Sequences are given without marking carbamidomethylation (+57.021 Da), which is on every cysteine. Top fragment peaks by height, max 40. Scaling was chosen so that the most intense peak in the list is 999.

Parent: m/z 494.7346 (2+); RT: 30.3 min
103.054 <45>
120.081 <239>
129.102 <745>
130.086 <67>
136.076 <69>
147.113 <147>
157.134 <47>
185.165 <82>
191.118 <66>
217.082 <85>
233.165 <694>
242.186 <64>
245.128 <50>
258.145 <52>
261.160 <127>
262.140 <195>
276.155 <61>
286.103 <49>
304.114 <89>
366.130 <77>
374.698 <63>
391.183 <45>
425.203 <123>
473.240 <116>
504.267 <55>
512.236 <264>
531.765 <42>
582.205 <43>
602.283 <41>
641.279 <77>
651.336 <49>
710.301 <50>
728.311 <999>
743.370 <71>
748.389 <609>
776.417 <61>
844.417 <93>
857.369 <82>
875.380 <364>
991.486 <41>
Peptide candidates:
- LFSESYDK - 99%
Mods: none
Monoisotopic mass: 987.4549 Da
Precursor mass error: -0.3 ppm
Matched intensity: 72%
Source protein: Glutamate synthase [NADPH] small chain (gltD, A0AA86AK23)
Location: 266-273
Taxon: Sulfurospirillum multivorans
Neutral mass: 987.455 Da
Order not shown by the fragments: none
Annotated peaks: 147.11 is y1; 262.14 is y2; 425.20 is y3; 512.24 is y4; 641.28 is y5; 728.31 is y6; 875.38 is y7; 261.16 is b2; 129.10 is y1-H2O; 130.09 is y1-NH3; 710.30 is y6-H2O; 857.37 is y7-H2O; 233.17 is a2; 217.08 is internal-SE; 286.10 is internal-SES-H2O; 304.11 is internal-SES; 366.13 is internal-SYD; 120.08 is F immonium; 136.08 is Y immonium
Likely also present: LKPFLDEK [z=2] - 242.19 is b2; 276.16 is y2; 391.18 is y3; 504.27 is y4; 651.34 is y5; 748.39 is y6

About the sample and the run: The study's record names Sulfurospirillum multivorans and Sulfurospirillum cavolei NBRC 109482. Sample conditions: material: cells; extract: crude extract, short SDS gel cleanup. Digestion enzyme: trypsin. MS/MS on Orbitrap Fusion, fragmentation by HCD.